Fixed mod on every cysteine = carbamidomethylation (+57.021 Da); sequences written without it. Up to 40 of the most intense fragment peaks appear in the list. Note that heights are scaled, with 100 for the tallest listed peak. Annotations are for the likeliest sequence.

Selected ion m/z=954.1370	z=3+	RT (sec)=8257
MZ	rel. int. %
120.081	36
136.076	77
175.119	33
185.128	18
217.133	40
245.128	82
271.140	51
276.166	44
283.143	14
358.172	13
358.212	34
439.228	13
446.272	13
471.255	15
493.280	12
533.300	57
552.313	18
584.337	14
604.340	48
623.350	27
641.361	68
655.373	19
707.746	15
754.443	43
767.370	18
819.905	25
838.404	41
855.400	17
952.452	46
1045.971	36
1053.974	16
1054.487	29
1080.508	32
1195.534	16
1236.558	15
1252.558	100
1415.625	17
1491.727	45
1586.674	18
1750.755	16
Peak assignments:
y1 +R	175.119
y2 +T	276.166
y4 +GI	446.272
y5 +S	533.300
y6 +A	604.340
y7 +M(diox)	767.370
y8 +A	838.404
y9 +N	952.452
y10 +Q	1080.508
y11 +D	1195.534
y12 +G	1252.558
y13 +Y	1415.625
y15 +GN	1586.674
y19^2	1053.974
b2 +LA	185.128
b6	584.337
b7 +A	655.373
b8 +V	754.443
PF-CO internal	217.133
PF internal	245.128
QAA internal	271.140
SQAA internal	358.172
PFI internal	358.212
immonium F	120.081
immonium Y	136.076
Proposed peptide: LAISQAAVPFIYGNYGDQNAM(diox)ASGITR (0.80); alternatively LAISQAAVPFIYGNYGDQNAM(diox)ASGLTR (0.10)

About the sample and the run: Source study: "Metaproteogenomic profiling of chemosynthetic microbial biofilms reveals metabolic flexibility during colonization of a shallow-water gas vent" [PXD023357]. Recorded for this sample: organism: microbial mat metagenome (Epsilon- and Gammaproteobacteria); material: filamentous microbial biofilm; setting: shallow-water marine gas vent, about 3 m depth; extract: total protein, Laemmli buffer and urea, in-gel trypsin digest; method: label-free nanoLC-MS/MS, C18, Q Exactive HF, data-dependent acquisition. Digestion was done with trypsin.